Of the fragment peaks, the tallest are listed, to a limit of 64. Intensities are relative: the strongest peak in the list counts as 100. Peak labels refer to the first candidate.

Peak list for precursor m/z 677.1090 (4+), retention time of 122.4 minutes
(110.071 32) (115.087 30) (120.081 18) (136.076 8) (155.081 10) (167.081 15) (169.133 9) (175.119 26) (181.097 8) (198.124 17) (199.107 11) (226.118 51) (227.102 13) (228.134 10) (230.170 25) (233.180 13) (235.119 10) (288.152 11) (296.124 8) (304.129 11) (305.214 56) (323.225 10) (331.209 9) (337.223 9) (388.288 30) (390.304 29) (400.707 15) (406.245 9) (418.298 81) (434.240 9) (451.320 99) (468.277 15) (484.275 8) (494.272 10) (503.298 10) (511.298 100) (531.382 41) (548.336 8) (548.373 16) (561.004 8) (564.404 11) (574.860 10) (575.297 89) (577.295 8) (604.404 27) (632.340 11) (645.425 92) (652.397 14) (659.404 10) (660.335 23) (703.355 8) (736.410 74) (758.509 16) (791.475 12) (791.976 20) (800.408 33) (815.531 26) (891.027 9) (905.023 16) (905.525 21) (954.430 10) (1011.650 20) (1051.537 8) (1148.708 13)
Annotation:
ion	m/z
y1	175.119
y3	331.209
y5	575.297
y5++	288.152
y6	703.355
y7	800.408
y7++	400.707
b1	418.298
b2	531.382
b3	645.425
b4	758.509
b5	815.531
b7	1011.650
b8	1148.708
b8++	574.860
y5-CH4SO	511.298
y7-CH4SO	736.410
b13-H3PO4++	791.475
a1	390.304
immonium H	110.071
cleaved tag	305.214
b13-H3PO4++ 13C	791.976
Possible peptides:
* [TMTpro]-IINLGPVHPGPLS[Phospho]PEPQPM[Oxidation]GVR (confidence 0.99)
PTMs: a TMTpro tag on the N-terminus, phosphorylation on S13 and oxidation on M19; Calculated mass: 2704.4096 Da; Intensity explained: 55%; Bonds covered: 12 of 21; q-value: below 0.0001; Organism: Homo sapiens; Observed mass: 2704.407 Da

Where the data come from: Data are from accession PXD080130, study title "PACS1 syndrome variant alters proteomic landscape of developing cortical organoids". The biological source of the sample is Homo sapiens. Organoids were sonicated and digested with trypsin on S-Traps, then labelled in five TMTpro 16-plexes with a pooled reference channel. Peptides were split for high-pH reverse-phase fractionation (8 fractions) and Fe-NTA phosphopeptide enrichment (5 fractions), then analysed on an Orbitrap Fusion Lumos. Conditions of this sample: material: cortical organoids. The digest was prepared with trypsin. The fragmentation method was HCD, and the measurements were made on Orbitrap Fusion Lumos.